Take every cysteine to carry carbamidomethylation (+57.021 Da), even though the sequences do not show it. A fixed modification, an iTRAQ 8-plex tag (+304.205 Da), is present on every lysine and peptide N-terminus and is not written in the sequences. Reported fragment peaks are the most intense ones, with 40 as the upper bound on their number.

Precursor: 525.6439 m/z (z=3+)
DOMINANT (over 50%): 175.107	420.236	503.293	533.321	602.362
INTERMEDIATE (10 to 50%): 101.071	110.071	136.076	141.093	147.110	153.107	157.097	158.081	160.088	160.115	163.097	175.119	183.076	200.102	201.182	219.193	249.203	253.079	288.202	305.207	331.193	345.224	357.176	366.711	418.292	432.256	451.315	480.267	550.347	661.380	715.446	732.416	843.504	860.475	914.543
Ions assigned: 101.07 = Imm-Q, 175.12 = y1, 200.10 = int(QA), 288.20 = y2, 345.22 = y3, 420.24 = b1, 432.26 = y4, 503.29 = y5, 533.32 = b2, 602.36 = y6, 661.38 = b3, 715.45 = y7, 732.42 = b4, 843.50 = y8, 860.48 = b5, 914.54 = y9
Putative IDs: {"DIQAQLVASGIR": "99%"}
Modified residues: only the fixed ones; Explained intensity: 51%; Protein: VWFA domain-containing protein (C7M84_015310, A0A423SR26); Taxon: Penaeus vannamei

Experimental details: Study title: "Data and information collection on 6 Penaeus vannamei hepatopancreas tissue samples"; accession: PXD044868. The sample was obtained from Penaeus vannamei. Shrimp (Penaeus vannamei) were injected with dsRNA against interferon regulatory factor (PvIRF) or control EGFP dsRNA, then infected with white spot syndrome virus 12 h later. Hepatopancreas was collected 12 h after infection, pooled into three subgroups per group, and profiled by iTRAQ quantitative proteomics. Sample conditions: material: hepatopancreas; treatment: white spot syndrome virus infection; time: 12 h post infection. Proteins were digested with trypsin. Analysis was carried out on Q Exactive HF.